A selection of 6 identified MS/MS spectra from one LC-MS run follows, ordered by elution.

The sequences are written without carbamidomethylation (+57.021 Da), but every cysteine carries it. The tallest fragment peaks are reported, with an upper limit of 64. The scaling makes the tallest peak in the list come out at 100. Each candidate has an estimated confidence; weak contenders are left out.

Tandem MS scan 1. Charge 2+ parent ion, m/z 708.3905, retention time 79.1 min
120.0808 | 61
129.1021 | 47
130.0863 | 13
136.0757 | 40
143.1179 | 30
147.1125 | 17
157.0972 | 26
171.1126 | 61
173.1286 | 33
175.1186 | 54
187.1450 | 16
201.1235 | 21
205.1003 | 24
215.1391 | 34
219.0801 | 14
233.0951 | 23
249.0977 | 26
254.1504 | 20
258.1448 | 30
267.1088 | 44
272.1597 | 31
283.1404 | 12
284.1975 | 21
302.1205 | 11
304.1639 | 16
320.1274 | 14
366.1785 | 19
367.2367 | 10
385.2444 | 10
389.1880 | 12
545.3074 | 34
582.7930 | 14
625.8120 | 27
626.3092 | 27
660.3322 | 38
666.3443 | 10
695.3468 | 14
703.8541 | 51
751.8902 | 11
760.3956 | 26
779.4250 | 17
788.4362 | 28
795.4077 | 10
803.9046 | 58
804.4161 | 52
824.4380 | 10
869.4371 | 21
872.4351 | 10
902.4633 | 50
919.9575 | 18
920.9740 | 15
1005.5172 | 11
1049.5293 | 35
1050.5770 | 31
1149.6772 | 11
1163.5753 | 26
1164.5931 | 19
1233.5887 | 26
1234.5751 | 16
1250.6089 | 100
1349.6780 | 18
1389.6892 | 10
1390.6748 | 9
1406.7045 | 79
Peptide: EHVLLCFTLGVK (confidence 90%)
Mods: only the fixed ones
Order taken from the database: E1-H2, C6-V11
Fragment ions:
120.0808 | 61 [Imm-F]
129.1021 | 47 [y(1)-H2O]
130.0863 | 13 [y(1)-NH3]
136.0757 | 40 [n/a]
143.1179 | 30 [n/a]
147.1125 | 17 [y(1)]
157.0972 | 26 [n/a]
171.1126 | 61 [n/a]
173.1286 | 33 [n/a]
175.1186 | 54 [n/a]
187.1450 | 16 [n/a]
201.1235 | 21 [n/a]
205.1003 | 24 [n/a]
215.1391 | 34 [n/a]
219.0801 | 14 [n/a]
233.0951 | 23 [n/a]
249.0977 | 26 [b(2)-H2O]
254.1504 | 20 [n/a]
258.1448 | 30 [n/a]
267.1088 | 44 [b(2)]
272.1597 | 31 [n/a]
283.1404 | 12 [n/a]
284.1975 | 21 [n/a]
302.1205 | 11 [n/a]
304.1639 | 16 [n/a]
320.1274 | 14 [n/a]
366.1785 | 19 [b(3)]
367.2367 | 10 [n/a]
385.2444 | 10 [n/a]
389.1880 | 12 [n/a]
545.3074 | 34 [n/a]
582.7930 | 14 [n/a]
625.8120 | 27 [n/a]
626.3092 | 27 [n/a]
660.3322 | 38 [n/a]
666.3443 | 10 [n/a]
695.3468 | 14 [n/a]
703.8541 | 51 [n/a]
751.8902 | 11 [n/a]
760.3956 | 26 [n/a]
779.4250 | 17 [n/a]
788.4362 | 28 [n/a]
795.4077 | 10 [n/a]
803.9046 | 58 [n/a]
804.4161 | 52 [n/a]
824.4380 | 10 [y(7)]
869.4371 | 21 [n/a]
872.4351 | 10 [n/a]
902.4633 | 50 [n/a]
919.9575 | 18 [n/a]
920.9740 | 15 [n/a]
1005.5172 | 11 [n/a]
1049.5293 | 35 [n/a]
1050.5770 | 31 [n/a]
1149.6772 | 11 [y(10)]
1163.5753 | 26 [n/a]
1164.5931 | 19 [n/a]
1233.5887 | 26 [n/a]
1234.5751 | 16 [n/a]
1250.6089 | 100 [n/a]
1349.6780 | 18 [n/a]
1389.6892 | 10 [n/a]
1390.6748 | 9 [n/a]
1406.7045 | 79 [n/a]

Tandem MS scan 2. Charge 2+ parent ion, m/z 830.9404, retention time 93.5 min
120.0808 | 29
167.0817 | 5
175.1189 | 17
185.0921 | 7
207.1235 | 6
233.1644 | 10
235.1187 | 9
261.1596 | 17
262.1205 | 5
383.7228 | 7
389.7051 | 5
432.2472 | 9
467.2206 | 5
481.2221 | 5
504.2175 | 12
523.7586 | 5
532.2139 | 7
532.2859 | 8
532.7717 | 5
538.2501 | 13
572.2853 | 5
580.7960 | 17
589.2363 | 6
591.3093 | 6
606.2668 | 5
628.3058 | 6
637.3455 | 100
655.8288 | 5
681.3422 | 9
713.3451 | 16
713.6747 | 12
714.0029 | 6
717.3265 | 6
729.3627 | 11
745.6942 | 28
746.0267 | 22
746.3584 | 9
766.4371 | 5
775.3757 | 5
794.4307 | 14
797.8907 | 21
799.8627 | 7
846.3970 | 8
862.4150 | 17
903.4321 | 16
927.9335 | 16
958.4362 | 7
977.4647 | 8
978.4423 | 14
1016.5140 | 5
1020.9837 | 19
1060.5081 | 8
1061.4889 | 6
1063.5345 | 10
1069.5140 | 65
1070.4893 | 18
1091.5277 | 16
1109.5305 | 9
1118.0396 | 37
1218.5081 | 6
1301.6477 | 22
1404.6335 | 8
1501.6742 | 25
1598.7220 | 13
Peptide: IFVPSTIGAFGPDSPR (confidence 99%)
Mods: none
Order taken from the database: I1-F2, P4-T6, G8-A9, G11-P15
Fragment ions:
120.0808 | 29 [Imm-F]
167.0817 | 5 [n/a]
175.1189 | 17 [y(1)]
185.0921 | 7 [n/a]
207.1235 | 6 [n/a]
233.1644 | 10 [a(2)]
235.1187 | 9 [n/a]
261.1596 | 17 [b(2)]
262.1205 | 5 [n/a]
383.7228 | 7 [n/a]
389.7051 | 5 [n/a]
432.2472 | 9 [n/a]
467.2206 | 5 [n/a]
481.2221 | 5 [n/a]
504.2175 | 12 [n/a]
523.7586 | 5 [n/a]
532.2139 | 7 [n/a]
532.2859 | 8 [n/a]
532.7717 | 5 [n/a]
538.2501 | 13 [n/a]
572.2853 | 5 [n/a]
580.7960 | 17 [n/a]
589.2363 | 6 [n/a]
591.3093 | 6 [n/a]
606.2668 | 5 [n/a]
628.3058 | 6 [y(6)]
637.3455 | 100 [n/a]
655.8288 | 5 [n/a]
681.3422 | 9 [n/a]
713.3451 | 16 [n/a]
713.6747 | 12 [n/a]
714.0029 | 6 [n/a]
717.3265 | 6 [n/a]
729.3627 | 11 [n/a]
745.6942 | 28 [n/a]
746.0267 | 22 [n/a]
746.3584 | 9 [n/a]
766.4371 | 5 [n/a]
775.3757 | 5 [y(7)]
794.4307 | 14 [n/a]
797.8907 | 21 [n/a]
799.8627 | 7 [n/a]
846.3970 | 8 [n/a]
862.4150 | 17 [n/a]
903.4321 | 16 [y(9)]
927.9335 | 16 [n/a]
958.4362 | 7 [n/a]
977.4647 | 8 [n/a]
978.4423 | 14 [n/a]
1016.5140 | 5 [y(10)]
1020.9837 | 19 [n/a]
1060.5081 | 8 [n/a]
1061.4889 | 6 [n/a]
1063.5345 | 10 [n/a]
1069.5140 | 65 [n/a]
1070.4893 | 18 [n/a]
1091.5277 | 16 [n/a]
1109.5305 | 9 [n/a]
1118.0396 | 37 [n/a]
1218.5081 | 6 [n/a]
1301.6477 | 22 [y(13)]
1404.6335 | 8 [n/a]
1501.6742 | 25 [n/a]
1598.7220 | 13 [n/a]

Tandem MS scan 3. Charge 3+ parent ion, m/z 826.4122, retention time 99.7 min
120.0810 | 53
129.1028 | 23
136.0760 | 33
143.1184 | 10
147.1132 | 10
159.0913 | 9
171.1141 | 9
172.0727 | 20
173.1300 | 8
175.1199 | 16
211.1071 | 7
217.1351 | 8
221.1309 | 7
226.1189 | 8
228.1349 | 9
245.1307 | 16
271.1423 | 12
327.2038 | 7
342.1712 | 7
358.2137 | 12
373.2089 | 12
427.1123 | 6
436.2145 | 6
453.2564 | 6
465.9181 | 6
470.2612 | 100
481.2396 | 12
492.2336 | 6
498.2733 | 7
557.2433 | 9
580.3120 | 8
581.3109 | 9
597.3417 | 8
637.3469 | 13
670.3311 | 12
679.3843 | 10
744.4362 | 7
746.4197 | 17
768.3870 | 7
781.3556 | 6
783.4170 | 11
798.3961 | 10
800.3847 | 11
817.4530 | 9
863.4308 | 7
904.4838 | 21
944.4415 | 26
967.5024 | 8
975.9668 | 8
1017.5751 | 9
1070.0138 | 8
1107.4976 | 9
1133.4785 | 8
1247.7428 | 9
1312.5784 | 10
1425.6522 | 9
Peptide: GNVQVVVPFLTESYGSSQDPPEK (confidence 90%)
Mods: none
Order taken from the database: G1-N2, Q4-V5, V7-S13, G15-S16, S17-D19, P21-E22
Fragment ions:
120.0810 | 53 [Imm-F]
129.1028 | 23 [y(1)-H2O]
136.0760 | 33 [Imm-Y]
143.1184 | 10 [n/a]
147.1132 | 10 [y(1)]
159.0913 | 9 [n/a]
171.1141 | 9 [n/a]
172.0727 | 20 [b(2)]
173.1300 | 8 [n/a]
175.1199 | 16 [n/a]
211.1071 | 7 [n/a]
217.1351 | 8 [internal PF-CO]
221.1309 | 7 [n/a]
226.1189 | 8 [n/a]
228.1349 | 9 [internal VQ]
245.1307 | 16 [internal PF]
271.1423 | 12 [b(3)]
327.2038 | 7 [internal VQV]
342.1712 | 7 [n/a]
358.2137 | 12 [internal PFL]
373.2089 | 12 [y(3)]
427.1123 | 6 [n/a]
436.2145 | 6 [n/a]
453.2564 | 6 [n/a]
465.9181 | 6 [n/a]
470.2612 | 100 [y(4)]
481.2396 | 12 [b(5)-NH3]
492.2336 | 6 [n/a]
498.2733 | 7 [b(5)]
557.2433 | 9 [n/a]
580.3120 | 8 [b(6)-NH3]
581.3109 | 9 [n/a]
597.3417 | 8 [b(6)]
637.3469 | 13 [n/a]
670.3311 | 12 [n/a]
679.3843 | 10 [b(7)-NH3]
744.4362 | 7 [n/a]
746.4197 | 17 [n/a]
768.3870 | 7 [n/a]
781.3556 | 6 [n/a]
783.4170 | 11 [n/a]
798.3961 | 10 [n/a]
800.3847 | 11 [y(7)]
817.4530 | 9 [n/a]
863.4308 | 7 [n/a]
904.4838 | 21 [n/a]
944.4415 | 26 [y(9)]
967.5024 | 8 [n/a]
975.9668 | 8 [n/a]
1017.5751 | 9 [n/a]
1070.0138 | 8 [n/a]
1107.4976 | 9 [y(10)]
1133.4785 | 8 [n/a]
1247.7428 | 9 [n/a]
1312.5784 | 10 [n/a]
1425.6522 | 9 [n/a]

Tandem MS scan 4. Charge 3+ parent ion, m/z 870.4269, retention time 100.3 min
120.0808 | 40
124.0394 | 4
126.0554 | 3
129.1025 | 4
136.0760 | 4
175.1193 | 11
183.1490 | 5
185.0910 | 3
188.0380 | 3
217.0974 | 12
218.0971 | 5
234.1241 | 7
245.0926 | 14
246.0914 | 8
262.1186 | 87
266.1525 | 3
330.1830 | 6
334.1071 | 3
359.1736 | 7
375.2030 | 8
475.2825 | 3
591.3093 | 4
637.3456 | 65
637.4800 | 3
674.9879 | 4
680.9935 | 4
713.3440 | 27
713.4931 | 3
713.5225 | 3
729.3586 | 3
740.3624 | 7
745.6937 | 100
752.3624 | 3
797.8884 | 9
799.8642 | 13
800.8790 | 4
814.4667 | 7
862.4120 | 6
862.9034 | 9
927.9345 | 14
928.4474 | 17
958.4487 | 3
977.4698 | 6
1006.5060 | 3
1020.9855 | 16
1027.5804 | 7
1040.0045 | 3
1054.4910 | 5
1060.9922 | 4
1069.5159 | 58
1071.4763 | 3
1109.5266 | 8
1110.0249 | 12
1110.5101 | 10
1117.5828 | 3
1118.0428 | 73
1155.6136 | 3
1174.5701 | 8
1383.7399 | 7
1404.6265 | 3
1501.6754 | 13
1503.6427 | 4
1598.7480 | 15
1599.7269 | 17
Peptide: FNLPPSVMEHFETATRDPAFFR (confidence 99%)
Mods: none
Order taken from the database: F1-N2, F11-E12, T13-A14, T15-D17, P18-F21
Fragment ions:
120.0808 | 40 [Imm-F]
124.0394 | 4 [n/a]
126.0554 | 3 [n/a]
129.1025 | 4 [n/a]
136.0760 | 4 [n/a]
175.1193 | 11 [y(1)]
183.1490 | 5 [n/a]
185.0910 | 3 [internal PS]
188.0380 | 3 [n/a]
217.0974 | 12 [n/a]
218.0971 | 5 [n/a]
234.1241 | 7 [a(2)]
245.0926 | 14 [b(2)-NH3]
246.0914 | 8 [n/a]
262.1186 | 87 [b(2)]
266.1525 | 3 [n/a]
330.1830 | 6 [n/a]
334.1071 | 3 [n/a]
359.1736 | 7 [n/a]
375.2030 | 8 [b(3)]
475.2825 | 3 [n/a]
591.3093 | 4 [y(10)++]
637.3456 | 65 [y(5)]
637.4800 | 3 [n/a]
674.9879 | 4 [n/a]
680.9935 | 4 [n/a]
713.3440 | 27 [n/a]
713.4931 | 3 [n/a]
713.5225 | 3 [n/a]
729.3586 | 3 [y(12)++]
740.3624 | 7 [n/a]
745.6937 | 100 [y(19)+++]
752.3624 | 3 [n/a]
797.8884 | 9 [y(13)++]
799.8642 | 13 [n/a]
800.8790 | 4 [b(14)++]
814.4667 | 7 [n/a]
862.4120 | 6 [y(14)++]
862.9034 | 9 [n/a]
927.9345 | 14 [y(15)++]
928.4474 | 17 [n/a]
958.4487 | 3 [n/a]
977.4698 | 6 [y(16)++]
1006.5060 | 3 [n/a]
1020.9855 | 16 [y(17)++]
1027.5804 | 7 [n/a]
1040.0045 | 3 [n/a]
1054.4910 | 5 [n/a]
1060.9922 | 4 [y(18)-NH3++]
1069.5159 | 58 [y(18)++]
1071.4763 | 3 [n/a]
1109.5266 | 8 [y(19)-NH3++]
1110.0249 | 12 [y(19)-NH3++ isotope]
1110.5101 | 10 [n/a]
1117.5828 | 3 [n/a]
1118.0428 | 73 [y(19)++]
1155.6136 | 3 [n/a]
1174.5701 | 8 [y(20)++]
1383.7399 | 7 [n/a]
1404.6265 | 3 [n/a]
1501.6754 | 13 [n/a]
1503.6427 | 4 [n/a]
1598.7480 | 15 [n/a]
1599.7269 | 17 [n/a]

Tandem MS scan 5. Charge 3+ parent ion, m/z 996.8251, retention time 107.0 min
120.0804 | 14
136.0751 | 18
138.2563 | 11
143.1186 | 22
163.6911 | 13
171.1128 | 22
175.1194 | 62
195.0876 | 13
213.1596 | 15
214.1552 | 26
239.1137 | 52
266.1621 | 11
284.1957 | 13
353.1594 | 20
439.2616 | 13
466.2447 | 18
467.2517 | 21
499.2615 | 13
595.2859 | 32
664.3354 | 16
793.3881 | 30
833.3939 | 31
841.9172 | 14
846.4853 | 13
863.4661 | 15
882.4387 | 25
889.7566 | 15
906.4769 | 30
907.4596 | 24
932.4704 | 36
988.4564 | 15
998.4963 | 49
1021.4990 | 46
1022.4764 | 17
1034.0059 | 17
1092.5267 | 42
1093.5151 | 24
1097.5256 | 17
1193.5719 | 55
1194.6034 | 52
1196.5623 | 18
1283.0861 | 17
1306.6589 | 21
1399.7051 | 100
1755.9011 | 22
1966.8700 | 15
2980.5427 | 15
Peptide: QLEILAQHKFDDEDITADIEFLNDR (confidence 90%)
Mods: none
Order taken from the database: Q1-L5, A6-D11, D12-D14, F21-D24
Fragment ions:
120.0804 | 14 [Imm-F]
136.0751 | 18 [n/a]
138.2563 | 11 [n/a]
143.1186 | 22 [n/a]
163.6911 | 13 [n/a]
171.1128 | 22 [n/a]
175.1194 | 62 [y(1)]
195.0876 | 13 [n/a]
213.1596 | 15 [n/a]
214.1552 | 26 [a(2)]
239.1137 | 52 [n/a]
266.1621 | 11 [n/a]
284.1957 | 13 [n/a]
353.1594 | 20 [n/a]
439.2616 | 13 [n/a]
466.2447 | 18 [n/a]
467.2517 | 21 [b(4)-NH3]
499.2615 | 13 [y(4)-H2O]
595.2859 | 32 [n/a]
664.3354 | 16 [y(5)]
793.3881 | 30 [y(6)]
833.3939 | 31 [y(14)++]
841.9172 | 14 [b(14)++]
846.4853 | 13 [n/a]
863.4661 | 15 [n/a]
882.4387 | 25 [n/a]
889.7566 | 15 [n/a]
906.4769 | 30 [y(7)]
907.4596 | 24 [n/a]
932.4704 | 36 [n/a]
988.4564 | 15 [n/a]
998.4963 | 49 [n/a]
1021.4990 | 46 [y(8)]
1022.4764 | 17 [n/a]
1034.0059 | 17 [n/a]
1092.5267 | 42 [y(9)]
1093.5151 | 24 [n/a]
1097.5256 | 17 [n/a]
1193.5719 | 55 [y(10)]
1194.6034 | 52 [n/a]
1196.5623 | 18 [y(20)++]
1283.0861 | 17 [n/a]
1306.6589 | 21 [y(11)]
1399.7051 | 100 [n/a]
1755.9011 | 22 [n/a]
1966.8700 | 15 [n/a]
2980.5427 | 15 [n/a]
Probable second peptide in the scan: THNLEPYFESFINNLR, charge 2, m/z 997.49; its peaks: b(2) 239.11, b(3) 353.16, b(4) 466.24, b(5) 595.29, y(11) 1399.71

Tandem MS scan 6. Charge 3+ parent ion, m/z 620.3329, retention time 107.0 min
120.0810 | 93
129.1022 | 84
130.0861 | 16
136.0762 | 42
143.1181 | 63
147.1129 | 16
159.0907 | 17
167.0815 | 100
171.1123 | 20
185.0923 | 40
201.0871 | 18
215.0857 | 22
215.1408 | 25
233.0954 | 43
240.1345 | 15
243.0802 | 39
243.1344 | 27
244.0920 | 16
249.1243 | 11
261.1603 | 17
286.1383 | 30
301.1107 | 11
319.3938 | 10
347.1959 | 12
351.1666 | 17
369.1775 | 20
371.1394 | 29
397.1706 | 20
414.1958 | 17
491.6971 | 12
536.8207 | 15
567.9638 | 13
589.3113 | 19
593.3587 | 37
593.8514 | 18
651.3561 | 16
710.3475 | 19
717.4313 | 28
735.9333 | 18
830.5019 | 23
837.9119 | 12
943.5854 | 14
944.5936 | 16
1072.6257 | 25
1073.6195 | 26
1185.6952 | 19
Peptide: EMQDGILELIKLEKEA (confidence 90%)
Mods: none
Order taken from the database: E1-Q3, D4-I6, I10-K11, L12-E13, K14-A16
Fragment ions:
120.0810 | 93 [n/a]
129.1022 | 84 [n/a]
130.0861 | 16 [n/a]
136.0762 | 42 [n/a]
143.1181 | 63 [n/a]
147.1129 | 16 [n/a]
159.0907 | 17 [n/a]
167.0815 | 100 [n/a]
171.1123 | 20 [n/a]
185.0923 | 40 [n/a]
201.0871 | 18 [y(2)-H2O]
215.0857 | 22 [n/a]
215.1408 | 25 [n/a]
233.0954 | 43 [a(2)]
240.1345 | 15 [n/a]
243.0802 | 39 [b(2)-H2O]
243.1344 | 27 [n/a]
244.0920 | 16 [n/a]
249.1243 | 11 [n/a]
261.1603 | 17 [n/a]
286.1383 | 30 [internal DGI]
301.1107 | 11 [n/a]
319.3938 | 10 [n/a]
347.1959 | 12 [y(3)]
351.1666 | 17 [n/a]
369.1775 | 20 [n/a]
371.1394 | 29 [b(3)-H2O]
397.1706 | 20 [n/a]
414.1958 | 17 [n/a]
491.6971 | 12 [n/a]
536.8207 | 15 [y(9)++]
567.9638 | 13 [n/a]
589.3113 | 19 [y(5)]
593.3587 | 37 [y(10)++]
593.8514 | 18 [n/a]
651.3561 | 16 [n/a]
710.3475 | 19 [n/a]
717.4313 | 28 [n/a]
735.9333 | 18 [y(13)++]
830.5019 | 23 [y(7)]
837.9119 | 12 [n/a]
943.5854 | 14 [y(8)]
944.5936 | 16 [y(8) isotope]
1072.6257 | 25 [y(9)]
1073.6195 | 26 [y(9) isotope]
1185.6952 | 19 [y(10)]

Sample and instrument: Cleaved with trypsin. The instrument in this experiment was Q Exactive HF.